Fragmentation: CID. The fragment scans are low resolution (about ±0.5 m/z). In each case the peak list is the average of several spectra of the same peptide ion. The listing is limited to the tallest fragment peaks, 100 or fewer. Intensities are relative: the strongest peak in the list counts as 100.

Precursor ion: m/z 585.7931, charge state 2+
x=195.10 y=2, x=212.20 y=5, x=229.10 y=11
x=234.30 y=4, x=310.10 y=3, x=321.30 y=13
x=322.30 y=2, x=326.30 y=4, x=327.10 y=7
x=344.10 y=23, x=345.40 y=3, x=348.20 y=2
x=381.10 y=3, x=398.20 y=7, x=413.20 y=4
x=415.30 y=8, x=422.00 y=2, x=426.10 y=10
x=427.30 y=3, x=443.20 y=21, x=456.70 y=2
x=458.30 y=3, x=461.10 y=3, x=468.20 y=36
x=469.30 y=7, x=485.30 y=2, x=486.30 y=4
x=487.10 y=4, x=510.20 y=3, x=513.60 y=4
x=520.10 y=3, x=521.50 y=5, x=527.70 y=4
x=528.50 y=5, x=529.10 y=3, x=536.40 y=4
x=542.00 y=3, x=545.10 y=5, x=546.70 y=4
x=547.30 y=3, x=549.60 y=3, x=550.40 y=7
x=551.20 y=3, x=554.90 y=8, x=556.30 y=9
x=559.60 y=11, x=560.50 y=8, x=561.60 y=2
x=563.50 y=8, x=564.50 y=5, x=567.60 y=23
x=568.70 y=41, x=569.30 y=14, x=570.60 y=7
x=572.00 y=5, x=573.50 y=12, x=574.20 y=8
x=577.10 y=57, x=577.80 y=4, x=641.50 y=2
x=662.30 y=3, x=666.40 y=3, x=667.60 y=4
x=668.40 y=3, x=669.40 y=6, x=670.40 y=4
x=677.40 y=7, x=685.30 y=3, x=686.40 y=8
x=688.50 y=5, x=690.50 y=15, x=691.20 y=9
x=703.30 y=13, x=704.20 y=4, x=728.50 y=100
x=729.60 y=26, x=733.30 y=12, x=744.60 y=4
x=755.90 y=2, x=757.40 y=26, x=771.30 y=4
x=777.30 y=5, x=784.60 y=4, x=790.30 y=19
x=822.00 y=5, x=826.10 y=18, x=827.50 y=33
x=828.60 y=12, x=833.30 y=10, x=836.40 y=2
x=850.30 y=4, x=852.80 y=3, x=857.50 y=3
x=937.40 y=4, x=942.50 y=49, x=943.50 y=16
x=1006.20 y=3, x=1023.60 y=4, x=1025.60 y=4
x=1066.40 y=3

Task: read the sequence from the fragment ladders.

The precursor, m/z 585.7931 with charge state 2+, has neutral mass 1169.572 Da.

y ions in order from the C-terminus, measured from water plus a proton (19.018):
y2 234.30: +215.28 = a gap that may be K/Q + S, or N + T (this step gives no order)
y3 321.30: +87.00 = S
y4 468.20: +146.90 = F
y6 728.50: +260.30 = a gap that may be E + M, or F + L/I, or L/I + M(+15.99), or P + Y (this step gives no order)
y7 827.50: +99.00 = V
y8 942.50: +115.00 = D
MH+ exceeds the last y ion by 228.08, corresponding to a gap that may be D + L/I, or E + V, or M + P, or N + N (this step gives no order)

We read the b series from the N-terminus, starting from a proton (1.007):
b2 229.10: +228.09 = a gap that may be D + L/I, or E + V, or M + P, or N + N (this step gives no order)
b3 344.10: +115.00 = D
b4 443.20: +99.10 = V
b6 703.30: +260.10 = a gap that may be E + M, or F + L/I, or L/I + M(+15.99), or P + Y (this step gives no order)
b(n) 937.40: +234.10 = an unread stretch
End of the b ladder to MH+ - H2O: 215.17 = a gap that may be K/Q + S, or N + T (this step gives no order)

So far the sequence reads <228.09>DV<260.10>FS<215.28>, with masses in place of the unread parts.

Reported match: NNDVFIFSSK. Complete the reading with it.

NN accounts for the 228.09 gap (calc. 228.086).
FI accounts for the 260.10 gap (calc. 260.152).
SK accounts for the 215.28 gap (calc. 215.127).
The peptide's calculated mass is 1169.572 Da.

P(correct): 99%
Peak annotations:
m/z 229.10: b2
m/z 234.30: y2
m/z 321.30: y3
m/z 327.10: b3-NH3
m/z 344.10: b3
m/z 426.10: b4-NH3
m/z 427.30: b4-NH3 M+1
m/z 443.20: b4
m/z 468.20: y4
m/z 469.30: y4 M+1
m/z 577.10: p-H2O++
m/z 685.30: b6-H2O
m/z 686.40: b6-NH3
m/z 703.30: b6
m/z 704.20: b6 M+1
m/z 728.50: y6
m/z 729.60: y6 M+1
m/z 827.50: y7
m/z 828.60: y7 M+1
m/z 833.30: b7-NH3
m/z 937.40: b8
m/z 942.50: y8
m/z 943.50: y8 M+1